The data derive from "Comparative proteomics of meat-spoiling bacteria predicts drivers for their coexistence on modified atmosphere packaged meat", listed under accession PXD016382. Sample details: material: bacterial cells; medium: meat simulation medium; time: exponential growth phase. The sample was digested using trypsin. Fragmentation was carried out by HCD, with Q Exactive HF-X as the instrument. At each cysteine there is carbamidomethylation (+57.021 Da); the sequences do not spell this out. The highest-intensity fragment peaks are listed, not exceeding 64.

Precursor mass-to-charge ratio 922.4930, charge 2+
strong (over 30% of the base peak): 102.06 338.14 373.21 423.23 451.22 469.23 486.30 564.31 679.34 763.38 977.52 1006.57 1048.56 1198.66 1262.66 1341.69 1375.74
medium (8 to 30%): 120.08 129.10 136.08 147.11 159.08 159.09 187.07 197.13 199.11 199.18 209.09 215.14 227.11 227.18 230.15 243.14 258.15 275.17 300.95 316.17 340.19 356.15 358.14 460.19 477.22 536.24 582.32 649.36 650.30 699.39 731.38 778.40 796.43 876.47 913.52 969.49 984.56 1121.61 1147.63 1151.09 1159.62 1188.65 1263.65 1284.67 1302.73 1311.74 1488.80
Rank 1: EPEIIDVATLLNNM[+15.9949]GAK
Conf.: 0.99
PTMs: oxidation on M14; Theoretical neutral mass: 1842.9397 Da; Precursor mass error: +17.2 ppm; Explained intensity: 59%; Organism: Carnobacterium maltaromaticum; Observed mass: 1842.971 Da; Order taken from the database: E1-P2, N12-M14, G15-A16
Peak identities: 147.11 = y1, 275.17 = y3, 650.30 = y6, 763.38 = y7, 876.47 = y8, 977.52 = y9, 1048.56 = y10, 1147.63 = y11, 1262.66 = y12, 1375.74 = y13, 227.11 = b2, 356.15 = b3, 469.23 = b4, 582.32 = b5, 129.10 = y1-H2O, 258.15 = y3-NH3, 699.39 = y7-CH4SO, 913.52 = y9-CH4SO, 984.56 = y10-CH4SO, 1198.66 = y12-CH4SO, 1311.74 = y13-CH4SO, 209.09 = b2-H2O, 338.14 = b3-H2O, 451.22 = b4-H2O, 564.31 = b5-H2O, 679.34 = b6-H2O, 778.40 = b7-H2O, 102.06 = a1, 199.11 = a2, 197.13 = internal-TL-H2O, 199.18 = internal-II-CO, 215.14 = internal-TL, 227.18 = internal-II, 243.14 = internal-EI, 340.19 = internal-PEI
Probably co-isolated: GENGFGYDPLFYLPEK (2+), giving 187.07 = b2, 358.14 = b4, 373.21 = y3, 486.30 = y4, 649.36 = y5, 796.43 = y6, 1006.57 = y8, 1121.61 = y9, 1284.67 = y10, 1341.69 = y11